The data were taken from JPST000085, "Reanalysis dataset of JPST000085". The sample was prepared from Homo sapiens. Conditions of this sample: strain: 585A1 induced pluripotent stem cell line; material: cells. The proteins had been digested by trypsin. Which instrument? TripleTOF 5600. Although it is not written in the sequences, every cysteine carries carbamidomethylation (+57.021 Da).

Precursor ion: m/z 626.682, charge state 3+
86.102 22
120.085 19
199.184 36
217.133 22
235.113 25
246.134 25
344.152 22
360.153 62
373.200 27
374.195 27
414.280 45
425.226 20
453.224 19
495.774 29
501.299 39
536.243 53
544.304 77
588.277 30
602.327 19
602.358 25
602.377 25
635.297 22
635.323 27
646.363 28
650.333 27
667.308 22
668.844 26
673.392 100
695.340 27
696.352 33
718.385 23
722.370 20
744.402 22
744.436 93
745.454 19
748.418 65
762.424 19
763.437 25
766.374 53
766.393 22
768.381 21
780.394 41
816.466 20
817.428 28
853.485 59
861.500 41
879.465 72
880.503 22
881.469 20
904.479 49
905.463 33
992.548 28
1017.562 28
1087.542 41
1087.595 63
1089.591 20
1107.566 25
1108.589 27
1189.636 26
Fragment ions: 414.280 y4 | 501.299 y5 | 602.358 y6 | 673.392 y7 | 744.436 y8 | 904.479 y9 | 1017.562 y10 | 762.424 b6 | 861.500 b7 | 817.428 y15-H2O 2+ | 744.402 b6-H2O | 199.184 a2 | 635.323 int(PFQYV)
Peptide call: ILPFQYVLCAATSPAVK, 0.90
Formula: C88H140N20O23S | Monoisotopic mass: 1877.0121 Da | Bond coverage: 8 of 16 | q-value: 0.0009 | Taxon: Homo sapiens | Precursor neutral mass: 1877.024 Da | Order taken from the database: I1-Y6, P14-K17